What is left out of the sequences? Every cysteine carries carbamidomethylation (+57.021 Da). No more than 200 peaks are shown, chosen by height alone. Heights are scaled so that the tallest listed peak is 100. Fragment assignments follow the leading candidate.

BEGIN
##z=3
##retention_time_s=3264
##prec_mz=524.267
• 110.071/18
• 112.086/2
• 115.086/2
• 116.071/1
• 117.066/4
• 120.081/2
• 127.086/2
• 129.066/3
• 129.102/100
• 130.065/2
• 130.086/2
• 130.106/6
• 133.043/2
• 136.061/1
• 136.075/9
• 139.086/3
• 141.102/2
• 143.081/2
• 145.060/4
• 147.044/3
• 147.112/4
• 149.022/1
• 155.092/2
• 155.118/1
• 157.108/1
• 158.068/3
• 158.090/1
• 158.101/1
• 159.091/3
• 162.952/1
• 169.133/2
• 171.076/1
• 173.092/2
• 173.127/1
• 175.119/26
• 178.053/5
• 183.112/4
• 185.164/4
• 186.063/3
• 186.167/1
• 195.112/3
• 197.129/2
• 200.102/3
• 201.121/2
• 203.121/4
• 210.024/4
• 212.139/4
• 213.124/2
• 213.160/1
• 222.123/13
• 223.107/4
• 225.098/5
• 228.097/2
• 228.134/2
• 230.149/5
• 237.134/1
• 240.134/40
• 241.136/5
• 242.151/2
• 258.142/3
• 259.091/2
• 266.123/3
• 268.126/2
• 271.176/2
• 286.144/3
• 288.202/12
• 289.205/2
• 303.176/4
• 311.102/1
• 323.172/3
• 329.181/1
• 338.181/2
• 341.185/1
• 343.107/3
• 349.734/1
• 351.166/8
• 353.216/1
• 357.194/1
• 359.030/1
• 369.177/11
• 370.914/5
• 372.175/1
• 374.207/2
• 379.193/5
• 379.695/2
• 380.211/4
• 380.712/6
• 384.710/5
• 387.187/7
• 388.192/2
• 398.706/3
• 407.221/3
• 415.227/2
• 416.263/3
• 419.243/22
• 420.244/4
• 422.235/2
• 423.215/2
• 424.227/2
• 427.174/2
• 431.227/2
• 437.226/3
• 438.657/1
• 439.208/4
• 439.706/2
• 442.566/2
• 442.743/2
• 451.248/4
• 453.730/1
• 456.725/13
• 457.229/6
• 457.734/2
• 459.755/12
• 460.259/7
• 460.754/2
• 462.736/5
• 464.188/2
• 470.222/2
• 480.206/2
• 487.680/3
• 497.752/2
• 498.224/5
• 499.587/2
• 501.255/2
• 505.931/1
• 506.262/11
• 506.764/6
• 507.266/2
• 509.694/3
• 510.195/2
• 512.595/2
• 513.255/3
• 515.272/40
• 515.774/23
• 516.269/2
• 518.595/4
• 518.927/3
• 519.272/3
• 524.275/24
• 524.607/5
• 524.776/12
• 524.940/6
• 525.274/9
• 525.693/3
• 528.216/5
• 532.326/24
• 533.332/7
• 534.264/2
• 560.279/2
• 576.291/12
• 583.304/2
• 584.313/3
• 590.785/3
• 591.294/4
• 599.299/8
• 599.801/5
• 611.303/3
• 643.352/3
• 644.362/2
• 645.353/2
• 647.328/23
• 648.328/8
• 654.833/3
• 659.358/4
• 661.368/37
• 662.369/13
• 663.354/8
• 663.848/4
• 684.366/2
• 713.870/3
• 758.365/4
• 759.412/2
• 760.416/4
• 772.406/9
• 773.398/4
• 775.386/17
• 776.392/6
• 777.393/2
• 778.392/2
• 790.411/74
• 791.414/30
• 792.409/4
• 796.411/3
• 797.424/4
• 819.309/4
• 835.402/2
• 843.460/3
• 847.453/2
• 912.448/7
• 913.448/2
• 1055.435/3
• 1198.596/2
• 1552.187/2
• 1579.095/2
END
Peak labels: [(110.071, "imm. H"), (112.086, "imm. R-NH3"), (117.066, "a2"), (133.043, "imm. C(cam)"), (145.060, "b2"), (157.108, "y1-H2O"), (158.090, "y1-NH3"), (159.091, "imm. W"), (175.119, "y1"), (228.097, "b3-H2O"), (303.176, "y2"), (374.207, "b4"), (398.706, "b7++"), (416.263, "y3"), (423.215, "WVH internal"), (442.566, "y10+++"), (453.730, "b8-H2O++"), (456.725, "y7++"), (457.229, "y7++ iso1"), (457.734, "y7++ iso2"), (462.736, "b8++"), (497.752, "y8-NH3++"), (506.262, "y8++"), (506.764, "y8++ iso1"), (507.266, "y8++ iso2"), (518.595, "parent-NH3+++"), (518.927, "parent-NH3+++ iso1"), (560.279, "b5"), (576.291, "y4"), (590.785, "y9-NH3++"), (599.299, "y9++"), (599.801, "y9++ iso1"), (647.328, "y5"), (648.328, "y5 iso1"), (654.833, "y10-NH3++"), (659.358, "b6"), (663.354, "y10++"), (713.870, "y11++"), (758.365, "y6-NH3"), (775.386, "y6"), (776.392, "y6 iso1"), (777.393, "y6 iso2"), (778.392, "y6 iso3"), (796.411, "b7"), (912.448, "y7"), (913.448, "y7 iso1")]
Candidates:
1. GSTKWVHQACLQR, 99%
Modifications: only the fixed ones
Elemental formula: C67H107N23O19S
Theoretical neutral mass: 1569.7834 Da
Backbone bonds with an ion: 11 of 12
Source protein: E3 ubiquitin-protein ligase MARCHF5 (MARCHF5, Q9NX47)
Location: 37-49
Protein's organism: Homo sapiens
Observed mass: 1569.779 Da
Residues the ladder does not order: G1-S2

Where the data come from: Organisms in this study: Homo sapiens and Mus musculus. The proteins underwent trypsin digestion. Data acquired on Q Exactive.